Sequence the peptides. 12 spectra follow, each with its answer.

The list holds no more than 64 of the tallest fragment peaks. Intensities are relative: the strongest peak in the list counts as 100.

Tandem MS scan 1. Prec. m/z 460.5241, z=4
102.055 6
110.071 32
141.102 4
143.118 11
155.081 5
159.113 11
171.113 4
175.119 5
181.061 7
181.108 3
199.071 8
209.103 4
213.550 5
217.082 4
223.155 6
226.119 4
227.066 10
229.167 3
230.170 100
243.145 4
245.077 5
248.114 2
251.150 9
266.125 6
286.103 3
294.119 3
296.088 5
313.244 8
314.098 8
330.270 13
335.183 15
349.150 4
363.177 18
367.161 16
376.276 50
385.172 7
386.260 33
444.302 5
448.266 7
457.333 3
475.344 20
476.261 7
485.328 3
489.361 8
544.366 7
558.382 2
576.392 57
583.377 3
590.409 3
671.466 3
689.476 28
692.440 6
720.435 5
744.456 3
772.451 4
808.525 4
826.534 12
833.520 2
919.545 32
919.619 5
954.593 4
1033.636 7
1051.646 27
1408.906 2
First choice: (+229.16)-SDRLAVGFSTTVK(+229.16)
Confidence in the match: 90%
Chemical formula: C76[13C]8H141N19[15N]2O24 | Explained intensity: 33% | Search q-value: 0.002 | Taxon: Homo sapiens
Marked peaks:
mz,ion
230.17,whole tag
376.28,y1
457.33,y2-H2O
475.34,y2
558.38,y3-H2O
576.39,y3
744.46,a5
772.45,b5

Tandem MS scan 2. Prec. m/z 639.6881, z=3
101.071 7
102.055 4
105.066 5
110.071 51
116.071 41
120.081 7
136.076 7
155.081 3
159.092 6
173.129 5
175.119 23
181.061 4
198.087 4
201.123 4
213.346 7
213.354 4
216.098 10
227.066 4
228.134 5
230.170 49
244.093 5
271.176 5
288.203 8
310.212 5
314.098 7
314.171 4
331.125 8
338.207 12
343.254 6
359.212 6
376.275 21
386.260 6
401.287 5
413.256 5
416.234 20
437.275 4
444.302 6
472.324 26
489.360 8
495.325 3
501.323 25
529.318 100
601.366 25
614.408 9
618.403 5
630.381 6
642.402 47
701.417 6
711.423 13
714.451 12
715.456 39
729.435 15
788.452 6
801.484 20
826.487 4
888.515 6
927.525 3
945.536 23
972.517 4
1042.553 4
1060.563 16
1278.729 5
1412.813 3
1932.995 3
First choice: (+229.16)-EGLISQDGSSLEALLR
Confidence in the match: 99%
Chemical formula: C79[13C]4H142N21[15N]O29 | Explained intensity: 63% | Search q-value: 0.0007 | Taxon: Homo sapiens
Marked peaks:
mz,ion
101.07,imm. Q
102.06,imm. E
173.13,int(IS-CO)
175.12,y1
198.09,int(SQ-H2O)
201.12,int(IS)
216.10,int(SQ)
230.17,whole tag
244.09,int(QD)
271.18,y2-NH3
288.20,y2
314.17,int(LEA)
331.13,int(SQD)
359.21,b1
401.29,y3
416.23,b2
472.32,y4
501.32,a3
529.32,b3
601.37,y5
614.41,a4
642.40,b4
711.42,b5-H2O
714.45,y6
729.44,b5
801.48,y7
888.52,y8
927.53,y9-H2O
945.54,y9
972.52,b7
1042.55,y10-H2O
1060.56,y10

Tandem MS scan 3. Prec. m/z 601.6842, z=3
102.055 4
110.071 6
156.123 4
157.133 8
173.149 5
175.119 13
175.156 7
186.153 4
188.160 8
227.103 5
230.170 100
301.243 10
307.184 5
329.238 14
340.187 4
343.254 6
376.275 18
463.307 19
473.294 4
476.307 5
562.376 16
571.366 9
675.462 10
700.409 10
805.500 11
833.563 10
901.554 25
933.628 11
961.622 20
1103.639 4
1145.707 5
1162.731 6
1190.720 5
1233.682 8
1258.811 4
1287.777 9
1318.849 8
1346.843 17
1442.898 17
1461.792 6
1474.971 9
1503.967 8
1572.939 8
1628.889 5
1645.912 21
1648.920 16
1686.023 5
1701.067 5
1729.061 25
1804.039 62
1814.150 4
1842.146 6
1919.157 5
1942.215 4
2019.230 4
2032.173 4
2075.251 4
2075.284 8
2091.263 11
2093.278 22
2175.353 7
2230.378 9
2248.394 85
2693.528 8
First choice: (+229.16)-LIDELENSQK(+229.16)R
Confidence in the match: 90%
Chemical formula: C72[13C]8H137N19[15N]2O25 | Explained intensity: 18% | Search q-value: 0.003 | Taxon: Homo sapiens
Marked peaks:
mz,ion
102.06,imm. E
175.12,y1
230.17,whole tag
343.25,b1
571.37,b3
700.41,b4
1103.64,y7

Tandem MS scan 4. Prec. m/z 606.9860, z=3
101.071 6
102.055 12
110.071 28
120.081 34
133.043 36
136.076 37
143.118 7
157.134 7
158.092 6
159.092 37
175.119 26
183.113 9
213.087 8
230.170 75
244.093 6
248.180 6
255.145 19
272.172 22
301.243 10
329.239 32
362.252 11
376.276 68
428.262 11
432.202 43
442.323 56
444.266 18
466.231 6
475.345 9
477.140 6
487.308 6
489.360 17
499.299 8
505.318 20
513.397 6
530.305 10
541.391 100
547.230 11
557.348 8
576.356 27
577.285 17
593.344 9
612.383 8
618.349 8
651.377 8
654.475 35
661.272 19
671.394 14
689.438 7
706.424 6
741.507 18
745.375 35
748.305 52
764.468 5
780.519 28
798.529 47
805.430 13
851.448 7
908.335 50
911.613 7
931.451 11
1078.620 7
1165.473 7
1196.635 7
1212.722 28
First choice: (+229.16)-VIVLSGLC(+57.02)SNDC(+57.02)PR
Confidence in the match: 99%
Chemical formula: C73[13C]4H132N21[15N]O24S2 | Explained intensity: 54% | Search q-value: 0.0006 | Taxon: Homo sapiens
Marked peaks:
mz,ion
133.04,imm. C(cam)
158.09,y1-NH3
175.12,y1
230.17,whole tag
255.15,y2-NH3
272.17,y2
301.24,a1
329.24,b1
432.20,y3
442.32,b2
477.14,int(C(+57.02)SND)
513.40,a3
541.39,b3
547.23,y4
654.48,b4
661.27,y5
741.51,b5
748.31,y6
780.52,b6-H2O
798.53,b6
908.34,y7
911.61,b7
1165.47,y10

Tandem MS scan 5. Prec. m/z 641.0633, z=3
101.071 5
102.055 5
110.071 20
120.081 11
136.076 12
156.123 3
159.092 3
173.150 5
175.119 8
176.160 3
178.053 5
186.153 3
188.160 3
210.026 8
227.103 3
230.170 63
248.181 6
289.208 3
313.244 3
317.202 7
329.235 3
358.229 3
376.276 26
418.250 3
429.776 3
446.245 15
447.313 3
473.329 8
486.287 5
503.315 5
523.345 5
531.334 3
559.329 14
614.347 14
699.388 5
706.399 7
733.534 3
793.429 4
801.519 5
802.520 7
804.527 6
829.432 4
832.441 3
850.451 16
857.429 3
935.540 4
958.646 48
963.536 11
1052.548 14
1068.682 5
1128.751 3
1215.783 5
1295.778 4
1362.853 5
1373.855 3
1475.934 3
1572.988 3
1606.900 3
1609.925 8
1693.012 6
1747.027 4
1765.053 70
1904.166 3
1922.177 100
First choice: (+229.16)-SELFSGLPQK(+229.16)K(+229.16)
Confidence in the match: 99%
Chemical formula: C80[13C]12H152N17[15N]3O23 | Explained intensity: 41% | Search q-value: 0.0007 | Taxon: Homo sapiens
Marked peaks:
mz,ion
101.07,imm. Q
102.06,imm. E
120.08,imm. F
230.17,whole tag
289.21,a1
317.20,b1
376.28,y1
418.25,a2
446.25,b2
531.33,a3
559.33,b3
706.40,b4
733.53,y2
793.43,b5
832.44,b6-H2O
850.45,b6
935.54,a7
958.65,y4
963.54,b7
1128.75,y6
1215.78,y7
1362.85,y8
1475.93,y9

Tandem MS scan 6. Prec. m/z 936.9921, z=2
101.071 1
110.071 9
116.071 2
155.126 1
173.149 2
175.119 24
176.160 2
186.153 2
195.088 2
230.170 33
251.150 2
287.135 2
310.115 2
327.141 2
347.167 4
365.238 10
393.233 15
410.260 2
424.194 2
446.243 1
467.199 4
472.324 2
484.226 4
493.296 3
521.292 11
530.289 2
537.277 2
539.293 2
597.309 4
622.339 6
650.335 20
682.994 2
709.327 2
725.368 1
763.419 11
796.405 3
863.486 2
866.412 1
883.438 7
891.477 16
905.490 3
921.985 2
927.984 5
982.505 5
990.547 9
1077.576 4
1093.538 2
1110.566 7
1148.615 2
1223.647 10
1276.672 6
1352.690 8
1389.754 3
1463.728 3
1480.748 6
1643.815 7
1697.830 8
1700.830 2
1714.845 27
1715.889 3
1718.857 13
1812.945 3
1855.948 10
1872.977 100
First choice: (+229.16)-YQELQVSAQLHGDR
Confidence in the match: 99%
Chemical formula: C78[13C]4H130N23[15N]O26 | Explained intensity: 78% | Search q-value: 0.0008 | Taxon: Homo sapiens
Marked peaks:
mz,ion
101.07,imm. Q
110.07,imm. H
175.12,y1
195.09,int(HG)
230.17,whole tag
251.15,int(LH)
287.14,int(SAQ)
310.12,int(HGD)
347.17,y3
365.24,a1
393.23,b1
467.20,y4-NH3
484.23,y4
493.30,a2
521.29,b2
597.31,y5
622.34,a3
650.34,b3
725.37,y6
763.42,b4
796.41,y7
863.49,a5
866.41,y8-NH3
883.44,y8
891.48,b5
927.98,precursor-H2O++
982.51,y9
990.55,b6
1077.58,b7
1093.54,y10-NH3
1110.57,y10
1148.62,b8
1223.65,y11
1276.67,b9
1352.69,y12
1389.75,b10
1463.73,y13-NH3
1480.75,y13
1872.98,precursor

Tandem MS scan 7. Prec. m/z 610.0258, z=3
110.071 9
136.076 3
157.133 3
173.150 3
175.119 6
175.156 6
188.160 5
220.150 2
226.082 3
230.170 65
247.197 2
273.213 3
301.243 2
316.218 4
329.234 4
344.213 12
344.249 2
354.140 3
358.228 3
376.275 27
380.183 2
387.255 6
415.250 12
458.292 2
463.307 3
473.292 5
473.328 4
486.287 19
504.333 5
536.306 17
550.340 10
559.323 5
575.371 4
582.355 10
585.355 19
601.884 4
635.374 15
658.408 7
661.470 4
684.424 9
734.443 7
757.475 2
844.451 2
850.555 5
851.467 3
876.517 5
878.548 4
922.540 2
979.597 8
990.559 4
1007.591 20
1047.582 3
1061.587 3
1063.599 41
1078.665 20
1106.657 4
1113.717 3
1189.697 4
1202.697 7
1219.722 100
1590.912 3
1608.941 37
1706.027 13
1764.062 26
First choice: (+229.16)-QK(+229.16)YEVM(+15.99)AQK(+229.16)
Confidence in the match: 90%
Chemical formula: C73[13C]12H141N16[15N]3O22S | Explained intensity: 28% | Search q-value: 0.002 | Taxon: Homo sapiens
Marked peaks:
mz,ion
136.08,imm. Y
230.17,whole tag
358.23,b1
376.28,y1
504.33,y2
575.37,y3
658.41,y4-CH4SO
757.48,y5-CH4SO
850.56,a3
878.55,b3
979.60,a4
990.56,b4-NH3
1007.59,b4
1078.67,a5
1106.66,b5
1189.70,b6-CH4SO

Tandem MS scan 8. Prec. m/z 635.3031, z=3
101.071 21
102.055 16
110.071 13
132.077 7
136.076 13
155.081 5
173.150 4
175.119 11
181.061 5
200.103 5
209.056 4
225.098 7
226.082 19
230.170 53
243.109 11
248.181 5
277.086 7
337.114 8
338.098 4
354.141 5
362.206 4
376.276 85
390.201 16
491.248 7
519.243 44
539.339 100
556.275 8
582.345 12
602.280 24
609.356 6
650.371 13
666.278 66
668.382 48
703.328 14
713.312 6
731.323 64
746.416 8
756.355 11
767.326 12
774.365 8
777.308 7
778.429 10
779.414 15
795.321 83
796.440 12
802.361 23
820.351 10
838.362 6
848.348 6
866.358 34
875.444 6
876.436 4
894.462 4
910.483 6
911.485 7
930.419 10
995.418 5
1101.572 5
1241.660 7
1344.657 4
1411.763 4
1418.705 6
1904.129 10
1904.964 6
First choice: (+229.16)-C(+57.02)EM(+15.99)EAQNQEYK(+229.16)
Confidence in the match: 99%
Chemical formula: C73[13C]8H128N18[15N]2O28S2 | Explained intensity: 77% | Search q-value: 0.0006 | Taxon: Homo sapiens
Marked peaks:
mz,ion
101.07,imm. Q
102.06,imm. E
136.08,imm. Y
200.10,int(AQ)
230.17,whole tag
243.11,int(QN)
277.09,int(EM(+15.99))
362.21,a1
376.28,y1
390.20,b1
491.25,a2
519.24,b2
539.34,y2
602.28,b3-CH4SO
650.37,y3-H2O
666.28,b3
668.38,y3
731.32,b4-CH4SO
767.33,a4
777.31,b4-H2O
778.43,y4-H2O
779.41,y4-NH3
795.32,b4
796.44,y4
802.36,b5-CH4SO
838.36,a5
848.35,b5-H2O
866.36,b5
910.48,y5
911.49,y5 iso1
930.42,b6-CH4SO

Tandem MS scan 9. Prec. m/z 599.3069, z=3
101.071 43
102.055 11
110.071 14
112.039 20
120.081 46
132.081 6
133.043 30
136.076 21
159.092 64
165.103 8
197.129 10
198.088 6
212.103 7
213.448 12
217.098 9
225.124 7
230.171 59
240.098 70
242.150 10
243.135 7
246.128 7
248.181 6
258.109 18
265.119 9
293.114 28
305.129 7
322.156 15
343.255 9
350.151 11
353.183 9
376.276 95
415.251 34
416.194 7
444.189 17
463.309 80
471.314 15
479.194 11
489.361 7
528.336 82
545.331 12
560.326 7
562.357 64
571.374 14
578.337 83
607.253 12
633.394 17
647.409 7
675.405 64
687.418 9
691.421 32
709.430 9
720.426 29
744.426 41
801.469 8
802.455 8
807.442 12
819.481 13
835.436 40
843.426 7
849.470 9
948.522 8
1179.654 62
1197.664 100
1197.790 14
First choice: (+42.01)-SQWYELQQLDSK(+229.16)
Confidence in the match: 99%
Chemical formula: C78[13C]4H123N18[15N]O26 | Explained intensity: 41% | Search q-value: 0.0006 | Taxon: Homo sapiens
Marked peaks:
mz,ion
101.07,imm. Q
102.06,a1
136.08,imm. Y
159.09,imm. W
230.17,whole tag
240.10,b2-H2O
258.11,b2
376.28,y1
416.19,a3
444.19,b3
463.31,y2
479.19,int(WYE)
560.33,y3-H2O
578.34,y3
607.25,b4
691.42,y4
801.47,y5-H2O
802.46,y5-NH3
819.48,y5

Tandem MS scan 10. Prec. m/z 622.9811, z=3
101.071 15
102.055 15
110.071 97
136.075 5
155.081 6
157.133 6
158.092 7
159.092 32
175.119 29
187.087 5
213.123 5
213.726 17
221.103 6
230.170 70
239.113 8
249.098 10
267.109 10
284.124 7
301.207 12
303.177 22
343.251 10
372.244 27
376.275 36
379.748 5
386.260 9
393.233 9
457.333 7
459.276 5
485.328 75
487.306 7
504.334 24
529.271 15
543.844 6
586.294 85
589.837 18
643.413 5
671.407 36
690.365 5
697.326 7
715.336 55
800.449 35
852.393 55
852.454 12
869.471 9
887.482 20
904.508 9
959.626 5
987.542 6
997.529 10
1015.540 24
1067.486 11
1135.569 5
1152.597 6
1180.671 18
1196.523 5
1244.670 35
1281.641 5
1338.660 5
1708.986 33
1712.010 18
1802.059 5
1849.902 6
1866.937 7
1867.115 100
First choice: (+229.16)-AAIWESQHEGPEGAR
Confidence in the match: 99%
Chemical formula: C78[13C]4H124N23[15N]O26 | Explained intensity: 67% | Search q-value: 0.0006 | Taxon: Homo sapiens
Marked peaks:
mz,ion
101.07,imm. Q
102.06,imm. E
110.07,imm. H
155.08,int(GP)
158.09,y1-NH3
159.09,imm. W
175.12,y1
230.17,whole tag
239.11,int(HE-CO)
249.10,int(HE-H2O)
267.11,int(HE)
284.12,int(EGP)
301.21,b1
303.18,y3
372.24,b2
457.33,a3
485.33,b3
529.27,y5
586.29,y6
643.41,a4
671.41,b4
697.33,y7-H2O
715.34,y7
800.45,b5
852.39,y8
869.47,b6-H2O
887.48,b6
987.54,a7
997.53,b7-H2O
1015.54,b7
1067.49,y10
1135.57,b8-NH3
1152.60,b8
1196.52,y11
1281.64,b9
1338.66,b10
1866.94,precursor

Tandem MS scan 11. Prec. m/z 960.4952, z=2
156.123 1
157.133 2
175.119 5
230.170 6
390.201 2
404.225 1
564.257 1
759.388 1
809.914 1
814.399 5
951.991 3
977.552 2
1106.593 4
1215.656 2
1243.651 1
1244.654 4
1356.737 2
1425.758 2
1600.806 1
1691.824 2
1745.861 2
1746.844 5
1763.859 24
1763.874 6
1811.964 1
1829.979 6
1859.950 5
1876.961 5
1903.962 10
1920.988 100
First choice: (+229.16)-C(+57.02)TK(+229.16)EEHLC(+57.02)TQR
Confidence in the match: 90%
Chemical formula: C73[13C]8H136N22[15N]2O25S2 | Explained intensity: 17% | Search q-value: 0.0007 | Taxon: Homo sapiens
Marked peaks:
mz,ion
175.12,y1
230.17,whole tag
390.20,b1
404.23,y3
564.26,y4
814.40,y6
951.99,precursor-NH3++
977.55,b4
1106.59,b5
1215.66,a6
1243.65,b6
1356.74,b7
1745.86,b10

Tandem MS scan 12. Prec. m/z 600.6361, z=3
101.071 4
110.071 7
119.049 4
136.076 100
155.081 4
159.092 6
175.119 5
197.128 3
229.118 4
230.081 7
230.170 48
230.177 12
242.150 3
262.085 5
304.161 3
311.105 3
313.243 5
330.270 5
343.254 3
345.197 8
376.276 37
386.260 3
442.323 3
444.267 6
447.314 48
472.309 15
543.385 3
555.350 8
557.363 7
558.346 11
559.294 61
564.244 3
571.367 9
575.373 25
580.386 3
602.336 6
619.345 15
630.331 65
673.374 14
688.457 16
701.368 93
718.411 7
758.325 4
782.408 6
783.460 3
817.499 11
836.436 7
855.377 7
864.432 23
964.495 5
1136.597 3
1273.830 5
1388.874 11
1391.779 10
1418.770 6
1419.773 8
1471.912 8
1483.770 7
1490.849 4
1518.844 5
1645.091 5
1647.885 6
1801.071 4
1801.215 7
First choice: (+229.16)-LVEWTSPGHMEER
Confidence in the match: 90%
Chemical formula: C76[13C]4H123N20[15N]O24S | Explained intensity: 12% | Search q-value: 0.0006 | Taxon: Homo sapiens
Marked peaks:
mz,ion
110.07,imm. H
159.09,imm. W
175.12,y1
230.17,whole tag
304.16,y2
343.25,b1
442.32,b2
564.24,y4
571.37,b3
758.33,y6
855.38,y7

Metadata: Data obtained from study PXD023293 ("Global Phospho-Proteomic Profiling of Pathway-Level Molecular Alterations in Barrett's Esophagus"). Sampled organism(s): Homo sapiens. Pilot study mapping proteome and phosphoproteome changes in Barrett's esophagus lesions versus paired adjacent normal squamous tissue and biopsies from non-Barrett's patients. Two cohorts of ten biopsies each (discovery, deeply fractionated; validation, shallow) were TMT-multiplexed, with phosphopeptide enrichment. Cleavage enzyme: trypsin. MS instrument: Q Exactive HF-X. Fragments with a clear isotope pattern were recalculated as singly charged ions.